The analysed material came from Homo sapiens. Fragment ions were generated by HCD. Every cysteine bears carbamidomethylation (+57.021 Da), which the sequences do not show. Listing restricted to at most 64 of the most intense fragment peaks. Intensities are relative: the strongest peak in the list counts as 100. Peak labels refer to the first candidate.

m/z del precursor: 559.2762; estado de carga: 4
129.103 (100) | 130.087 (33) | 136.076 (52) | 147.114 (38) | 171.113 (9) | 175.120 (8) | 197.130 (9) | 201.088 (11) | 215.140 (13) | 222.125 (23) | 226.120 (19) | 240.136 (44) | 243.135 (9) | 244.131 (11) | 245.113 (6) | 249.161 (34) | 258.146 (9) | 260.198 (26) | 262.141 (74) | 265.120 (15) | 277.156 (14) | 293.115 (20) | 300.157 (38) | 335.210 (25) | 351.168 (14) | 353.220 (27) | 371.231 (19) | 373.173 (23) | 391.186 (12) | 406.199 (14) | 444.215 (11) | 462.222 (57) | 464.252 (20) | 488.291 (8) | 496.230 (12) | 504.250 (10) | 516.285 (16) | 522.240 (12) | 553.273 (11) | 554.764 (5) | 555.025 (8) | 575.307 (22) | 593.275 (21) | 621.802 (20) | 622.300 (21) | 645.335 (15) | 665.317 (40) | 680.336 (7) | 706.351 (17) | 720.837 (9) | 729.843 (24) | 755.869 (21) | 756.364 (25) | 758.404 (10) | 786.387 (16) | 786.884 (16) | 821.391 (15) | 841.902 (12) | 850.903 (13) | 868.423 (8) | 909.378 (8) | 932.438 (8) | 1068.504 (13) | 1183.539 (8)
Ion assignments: 129.10 -> y1-H2O, 262.14 -> y2, 462.22 -> y4, 136.08 -> immonium Y, 240.14 -> b2-H2O, 665.32 -> y11(2+), 147.11 -> y1, 249.16 -> int(LY-CO), 130.09 -> y1-NH3, 353.22 -> b3-H2O, 756.36 -> b12-NH3(2+), 729.84 -> y12(2+), 373.17 -> y3-H2O, 575.31 -> y5, 755.87 -> b12-H2O(2+), 622.30 -> y10(2+)+i, 621.80 -> y10(2+), 293.12 -> int(YE), 371.23 -> b3, 706.35 -> y6, 516.29 -> b4-H2O, 786.88 -> y13(2+)+i, 786.39 -> y13(2+), 265.12 -> int(YE-CO), 821.39 -> b13-H2O(2+), 645.34 -> b5-H2O, 277.16 -> int(LY), 406.20 -> int(LYE), 215.14 -> int(EL-CO), 850.90 -> y14(2+), 391.19 -> y3, 496.23 -> int(SHRD), 841.90 -> y14-H2O(2+), 201.09 -> int(AE), 244.13 -> y2-H2O, 444.22 -> y4-H2O, 553.27 -> y9(2+), 758.40 -> b6-H2O, 243.14 -> int(EL), 258.15 -> b2, 720.84 -> y12-H2O(2+), 555.03 -> parent-NH3(4+), 932.44 -> y15(2+), 245.11 -> y2-NH3
ID: EKLYELESHRDQMIAEDK
Posterior probability: 99%
Not ruled out: nothing close
Mods: none
Chemical formula: C95H152N26O34S
Mass error: +3.2 ppm
Backbone bonds with an ion: 14 of 17
Organism: Homo sapiens
Observed mass: 2233.076 Da
Stretches of unproven order: E1-K2, R10-Q12